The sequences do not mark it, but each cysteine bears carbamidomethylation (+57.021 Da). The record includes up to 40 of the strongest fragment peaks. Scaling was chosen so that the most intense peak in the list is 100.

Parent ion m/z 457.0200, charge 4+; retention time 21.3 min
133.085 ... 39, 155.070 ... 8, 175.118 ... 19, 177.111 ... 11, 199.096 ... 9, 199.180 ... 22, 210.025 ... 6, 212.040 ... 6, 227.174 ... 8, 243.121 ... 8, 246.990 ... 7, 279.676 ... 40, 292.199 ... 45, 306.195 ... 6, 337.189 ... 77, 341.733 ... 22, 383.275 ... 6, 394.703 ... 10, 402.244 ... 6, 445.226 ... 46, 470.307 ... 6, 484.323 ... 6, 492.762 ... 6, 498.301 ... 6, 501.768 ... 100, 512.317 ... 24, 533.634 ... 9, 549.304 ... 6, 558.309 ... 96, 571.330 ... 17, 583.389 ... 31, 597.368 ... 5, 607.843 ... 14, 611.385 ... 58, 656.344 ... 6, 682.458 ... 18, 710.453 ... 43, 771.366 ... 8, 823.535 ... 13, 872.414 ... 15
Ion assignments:
175.118,y1 +R
402.244,y3 +NL
279.676,y4^2 +R
337.189,y5^2 +D
394.703,y6^2 +D
445.226,y7^2 +T
501.768,y8^2 +L
558.309,y9^2 +L
607.843,y10^2 +V
533.634,y13^3 +REV
571.330,y14^3 +L
227.174,b2 +LL
383.275,b3 +R
512.317,b4 +E
611.385,b5 +V
306.195,b5^2
710.453,b6 +V
823.535,b7 +L
656.344,y5-NH3
771.366,y6-NH3
872.414,y7-NH3
492.762,y8-H2O^2
549.304,y9-H2O^2
199.180,a2
484.323,a4
583.389,a5
682.458,a6
498.301,int LREV
Top hit: LLREVVLLTDDRNLR
Estimated probability: 0.99
Modifications: none; Formula: C79H141N25O24; Calculated mass: 1824.0581 Da; Precursor error: -4.0 ppm; Cleavages seen: 13 of 14; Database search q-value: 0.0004; Neutral mass: 1824.051 Da; Residues the ladder does not order: N13-L14

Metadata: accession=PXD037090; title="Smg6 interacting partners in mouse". Species: Mus musculus. Sample details: material: testis lysate; treatment: immunoprecipitation with anti-SMG6. Digestion of the proteins employed trypsin. The instrument was LTQ Orbitrap Elite, and the fragmentation method was HCD.